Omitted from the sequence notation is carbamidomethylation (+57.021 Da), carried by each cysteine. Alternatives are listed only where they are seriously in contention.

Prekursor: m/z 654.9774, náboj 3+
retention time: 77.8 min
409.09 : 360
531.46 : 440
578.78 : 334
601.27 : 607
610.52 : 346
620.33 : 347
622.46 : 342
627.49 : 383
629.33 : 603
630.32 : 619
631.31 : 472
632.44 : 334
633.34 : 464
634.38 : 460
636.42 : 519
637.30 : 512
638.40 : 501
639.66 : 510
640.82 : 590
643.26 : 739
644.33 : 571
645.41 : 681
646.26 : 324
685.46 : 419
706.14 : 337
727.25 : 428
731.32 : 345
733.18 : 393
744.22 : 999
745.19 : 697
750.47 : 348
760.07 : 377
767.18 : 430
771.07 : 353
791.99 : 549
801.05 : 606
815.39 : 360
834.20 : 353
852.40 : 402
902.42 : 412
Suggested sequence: LWSNFWGGLSADGYYAR (confidence 90%)
Modified residues: none | Elemental formula: C93H123N23O25 | Calculated mass: 1961.9060 Da | Mass error: +2.2 ppm | Explained intensity: 19% | Bond coverage: 5 of 16 | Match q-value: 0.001 | Precursor neutral mass: 1961.910 Da | Residues the ladder does not order: L1-L9, G13-Y14, Y15-R17
Peaks accounted for: 409.09 y3; 629.33 y5; 744.22 y6; 815.39 y7; 902.42 y8; 531.46 b9++; 610.52 b11++

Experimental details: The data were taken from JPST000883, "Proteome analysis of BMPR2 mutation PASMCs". Organism of origin: Mus musculus. Conditions of this sample: material: pulmonary artery smooth muscle cells; treatment: hypoxia. Protein cleavage by trypsin. The peptides were measured on Orbitrap Fusion ETD. Low-resolution MS/MS; allow 0.5 m/z on fragment masses.